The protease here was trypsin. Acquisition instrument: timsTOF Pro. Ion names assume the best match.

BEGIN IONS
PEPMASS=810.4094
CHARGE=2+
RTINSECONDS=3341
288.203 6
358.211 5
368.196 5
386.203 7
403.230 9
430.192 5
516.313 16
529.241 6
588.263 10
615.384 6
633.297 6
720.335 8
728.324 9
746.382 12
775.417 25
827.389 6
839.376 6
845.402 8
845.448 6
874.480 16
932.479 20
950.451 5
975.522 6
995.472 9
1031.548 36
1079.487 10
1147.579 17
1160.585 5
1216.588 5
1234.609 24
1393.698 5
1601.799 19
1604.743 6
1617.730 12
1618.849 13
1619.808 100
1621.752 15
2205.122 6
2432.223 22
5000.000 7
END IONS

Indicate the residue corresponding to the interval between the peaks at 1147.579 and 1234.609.
Measured gap 87.030 versus residue mass 87.032: a match to serine (S).

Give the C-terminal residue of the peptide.
The residue is arginine (R).

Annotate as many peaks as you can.
y2 288.20
y3 403.23
y4 516.31
y5 615.38
y6 775.42
y7 874.48
y8 975.52
y10 1147.58
y11 1234.61
b5 386.20
b7 588.26
b10 845.40
y11-H2O 1216.59
b5-H2O 368.20
b9-H2O 728.32
b10-H2O 827.39
a5 358.21
prec 1619.81

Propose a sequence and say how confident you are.
VGASASDGTVC[+57.0215]VLDLR 99%

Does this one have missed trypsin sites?
None.

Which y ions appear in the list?
y2, y3, y4, y5, y6, y7, y8, y10 and y11.

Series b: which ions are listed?
b5, b7 and b10.

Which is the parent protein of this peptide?
Uncharacterized protein (EDS130_LOCUS14678, A0A814GIH7, Adineta ricciae), residues 643 to 658 (other genes whose proteins hold it: 11).